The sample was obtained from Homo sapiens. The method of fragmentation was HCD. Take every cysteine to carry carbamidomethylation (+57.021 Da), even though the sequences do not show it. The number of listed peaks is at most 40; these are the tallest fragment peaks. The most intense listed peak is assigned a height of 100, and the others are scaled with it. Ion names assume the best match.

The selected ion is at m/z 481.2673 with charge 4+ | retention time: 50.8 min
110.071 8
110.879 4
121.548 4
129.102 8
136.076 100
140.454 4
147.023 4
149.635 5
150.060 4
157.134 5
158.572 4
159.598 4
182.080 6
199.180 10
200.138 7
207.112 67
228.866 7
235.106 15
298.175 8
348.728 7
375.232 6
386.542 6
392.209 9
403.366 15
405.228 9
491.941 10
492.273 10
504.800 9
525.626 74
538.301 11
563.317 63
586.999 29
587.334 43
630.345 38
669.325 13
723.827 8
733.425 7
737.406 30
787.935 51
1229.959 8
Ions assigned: 110.071 = Imm-H | 129.102 = y1-H2O+ | 136.076 = Imm-Y | 200.138 = y2-H2O+ | 207.112 = a2+ | 235.106 = b2+ | 491.941 = y13+++ | 492.273 = y13+++ 13C | 504.800 = y9++ | 525.626 = y14+++ | 563.317 = y15+++ | 586.999 = y16+++ | 587.334 = y16+++ 13C | 630.345 = y11++ | 669.325 = y6+ | 737.406 = y13++ | 787.935 = y14++
Putative peptide: YAITTLHNLLLHQEGAK (prob. 90%)
Mods: none
Calculated monoisotopic mass: 1921.0421 Da
Error: -1.1 ppm
Bonds covered: 7 of 16
Organism: Homo sapiens
Observed mass: 1921.040 Da
Residues the ladder does not order: T5-L6, H7-N8, H12-K17